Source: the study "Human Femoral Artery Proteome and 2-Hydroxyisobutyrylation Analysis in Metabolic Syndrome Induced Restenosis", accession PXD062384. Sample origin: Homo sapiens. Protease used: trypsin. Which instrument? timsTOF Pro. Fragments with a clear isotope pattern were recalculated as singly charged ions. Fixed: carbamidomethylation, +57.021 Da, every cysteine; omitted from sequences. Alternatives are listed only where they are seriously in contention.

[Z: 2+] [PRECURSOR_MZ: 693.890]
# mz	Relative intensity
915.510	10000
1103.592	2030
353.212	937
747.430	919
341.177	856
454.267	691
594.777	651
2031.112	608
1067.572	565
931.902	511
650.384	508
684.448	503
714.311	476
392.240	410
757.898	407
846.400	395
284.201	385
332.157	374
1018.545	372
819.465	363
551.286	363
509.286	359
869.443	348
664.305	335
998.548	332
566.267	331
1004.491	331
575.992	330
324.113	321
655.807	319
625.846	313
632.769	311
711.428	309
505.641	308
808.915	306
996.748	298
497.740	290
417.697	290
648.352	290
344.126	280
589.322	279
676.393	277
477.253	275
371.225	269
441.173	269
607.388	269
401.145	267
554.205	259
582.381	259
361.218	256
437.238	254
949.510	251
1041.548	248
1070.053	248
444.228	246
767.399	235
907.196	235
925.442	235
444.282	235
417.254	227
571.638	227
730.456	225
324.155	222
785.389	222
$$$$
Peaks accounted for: 648.352 y5, 747.430 y6 +V, 915.510 y8 +PA, 1103.592 y10 +ST, 284.201 b3 +GIL, 371.225 b4 +S, 998.548 y9-H2O, 353.212 b4-H2O, 454.267 b5-H2O
Call: GILSTPAVSCIIR (likely)